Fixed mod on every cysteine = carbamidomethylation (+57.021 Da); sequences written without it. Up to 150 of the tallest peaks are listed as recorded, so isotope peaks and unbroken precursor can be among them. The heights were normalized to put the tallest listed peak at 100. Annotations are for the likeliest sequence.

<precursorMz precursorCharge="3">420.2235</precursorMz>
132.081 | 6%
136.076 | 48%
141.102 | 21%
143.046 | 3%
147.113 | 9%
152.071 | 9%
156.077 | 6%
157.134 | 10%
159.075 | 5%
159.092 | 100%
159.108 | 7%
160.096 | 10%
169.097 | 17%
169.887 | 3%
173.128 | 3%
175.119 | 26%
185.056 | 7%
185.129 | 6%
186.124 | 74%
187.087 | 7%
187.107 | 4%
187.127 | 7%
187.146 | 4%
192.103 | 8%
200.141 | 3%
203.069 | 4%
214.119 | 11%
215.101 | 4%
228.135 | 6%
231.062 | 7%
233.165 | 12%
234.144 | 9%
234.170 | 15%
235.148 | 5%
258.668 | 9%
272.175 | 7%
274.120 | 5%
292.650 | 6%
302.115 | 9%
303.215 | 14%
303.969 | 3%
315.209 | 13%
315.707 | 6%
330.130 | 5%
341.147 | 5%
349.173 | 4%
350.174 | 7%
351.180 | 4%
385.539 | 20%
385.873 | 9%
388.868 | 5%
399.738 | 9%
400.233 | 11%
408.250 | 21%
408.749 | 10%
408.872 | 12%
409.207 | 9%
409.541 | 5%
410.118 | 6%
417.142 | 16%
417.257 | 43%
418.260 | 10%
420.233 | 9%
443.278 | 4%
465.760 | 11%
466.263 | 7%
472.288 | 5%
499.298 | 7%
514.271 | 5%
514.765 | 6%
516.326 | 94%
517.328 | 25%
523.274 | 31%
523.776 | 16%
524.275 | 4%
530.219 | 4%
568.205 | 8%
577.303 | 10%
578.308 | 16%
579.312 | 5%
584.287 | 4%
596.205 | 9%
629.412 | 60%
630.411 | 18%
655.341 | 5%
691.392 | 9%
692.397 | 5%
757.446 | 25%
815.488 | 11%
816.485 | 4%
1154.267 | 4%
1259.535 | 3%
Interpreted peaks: 159.092 imm(W) | 160.096 imm(W)+i | 175.119 y1 | 186.124 a2 | 187.107 internal-VD-CO | 187.127 a2+i | 214.119 b2 | 215.101 internal-VD | 231.062 internal-DD | 258.668 y4^2 | 274.120 internal-DW-CO | 302.115 internal-DW | 303.215 y2 | 315.209 y5^2 | 315.707 y5^2+i | 330.130 internal-VDD | 399.738 y6-NH3^2 | 400.233 y3-NH3 | 408.250 y6^2 | 408.749 y6^2+i | 417.142 internal-DDW | 417.257 y3 | 418.260 y3+i | 465.760 y7^2 | 466.263 y7^2+i | 499.298 y4-NH3 | 514.271 y8-H2O^2 | 514.765 y8-NH3^2 | 516.326 y4 | 517.328 y4+i | 523.274 y8^2 | 523.776 y8^2+i | 524.275 y8^2+2i | 629.412 y5 | 630.411 y5+i | 815.488 y6 | 816.485 y6+i
ID: NVDDWIVNKR - 99%
Molecular formula: C55H87N17O17 | Mass error: +1.7 ppm | Observed mass: 1257.649 Da | Residues whose order the peaks leave open: N1-V2

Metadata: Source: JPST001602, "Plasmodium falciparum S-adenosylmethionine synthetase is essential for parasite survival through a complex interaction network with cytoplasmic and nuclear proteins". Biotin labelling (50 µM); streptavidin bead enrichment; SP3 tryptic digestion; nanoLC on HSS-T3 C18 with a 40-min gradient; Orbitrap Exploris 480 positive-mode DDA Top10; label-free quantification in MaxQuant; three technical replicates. Recorded for this sample: organism: Plasmodium falciparum; strain: NF54; extract: streptavidin pull-down of biotinylated proteins; method: nanoLC-MS/MS Orbitrap Exploris 480 DDA positive mode. The protease here was trypsin. Fragmented using HCD.